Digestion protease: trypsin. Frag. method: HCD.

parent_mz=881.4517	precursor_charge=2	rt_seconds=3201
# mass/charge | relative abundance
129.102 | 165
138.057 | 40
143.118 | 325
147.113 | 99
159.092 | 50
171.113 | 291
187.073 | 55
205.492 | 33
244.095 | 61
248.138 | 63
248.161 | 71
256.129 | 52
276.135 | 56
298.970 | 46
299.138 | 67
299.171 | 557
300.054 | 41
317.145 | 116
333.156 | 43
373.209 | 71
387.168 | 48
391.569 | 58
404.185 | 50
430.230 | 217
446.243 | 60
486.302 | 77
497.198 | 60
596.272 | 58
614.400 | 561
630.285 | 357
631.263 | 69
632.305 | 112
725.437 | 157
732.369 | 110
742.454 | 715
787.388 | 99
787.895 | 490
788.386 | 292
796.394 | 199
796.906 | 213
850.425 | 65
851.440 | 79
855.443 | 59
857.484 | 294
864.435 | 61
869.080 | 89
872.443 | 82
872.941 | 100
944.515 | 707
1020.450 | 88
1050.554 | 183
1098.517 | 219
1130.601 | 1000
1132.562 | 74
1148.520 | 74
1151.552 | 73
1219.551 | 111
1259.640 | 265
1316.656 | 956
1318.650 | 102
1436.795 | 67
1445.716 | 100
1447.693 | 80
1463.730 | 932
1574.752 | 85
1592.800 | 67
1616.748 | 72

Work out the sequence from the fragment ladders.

The 2+ precursor at m/z 881.4517 corresponds to a neutral mass of 1760.889 Da.

y series, read from the C-terminus, starting from water plus a proton (19.018):
y1 147.113: +128.095 = K
y2 248.161: +101.048 = T
y ion 614.400: +366.239 = a gap that this step does not resolve
y ion 742.454: +128.054 = Q
y ion 857.484: +115.030 = D
y ion 944.515: +87.031 = S
y ion 1130.601: +186.086 = W
y ion 1259.640: +129.039 = E
y ion 1316.656: +57.016 = G
y ion 1463.730: +147.074 = F
From the final y ion to the full peptide (MH+): 298.17 = a gap that this step does not resolve

Stepping through the b ions from the N-terminus, beginning from a proton (1.007):
b2 171.113: +170.106 = maybe A + V, or G + L/I; order not shown
b3 299.171: +128.058 = Q
b4 446.243: +147.072 = F
b ion 632.305: +186.062 = maybe W, or A + D, or E + G; order not shown
b ion 1020.450: +388.145 = a gap that this step does not resolve
b ion 1148.520: +128.070 = Q

The steps fix [gap 170.106]QFGEWSDQ[gap 366.239]TK, where a mass stands for residues that they leave open.

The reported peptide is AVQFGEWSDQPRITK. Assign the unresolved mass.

170.106: AV, 170.106 by calculation
366.239: PRI, 366.238 by calculation
The whole peptide comes to 1760.885 Da, against 1760.889 measured.

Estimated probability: 0.99
Peak labels: 129.10 -> y(1)-H2O; 143.12 -> a(2); 147.11 -> y(1); 159.09 -> immonium W; 171.11 -> b(2); 187.07 -> internal GE; 244.10 -> internal DQ; 248.14 -> internal QF-CO; 248.16 -> y(2); 276.14 -> internal QF; 299.17 -> b(3); 333.16 -> internal QFG; 446.24 -> b(4); 614.40 -> y(5); 632.31 -> b(6); 725.44 -> y(6)-NH3; 732.37 -> y(12)^2; 742.45 -> y(6); 787.39 -> y(13)-H2O^2; 787.90 -> y(13)-NH3^2; 796.39 -> y(13)^2; 857.48 -> y(7); 872.44 -> parent-H2O^2; 872.94 -> parent-NH3^2; 944.52 -> y(8); 1020.45 -> b(9); 1130.60 -> y(9); 1148.52 -> b(10); 1259.64 -> y(10); 1316.66 -> y(11); 1445.72 -> y(12)-H2O; 1463.73 -> y(12); 1574.75 -> y(13)-NH3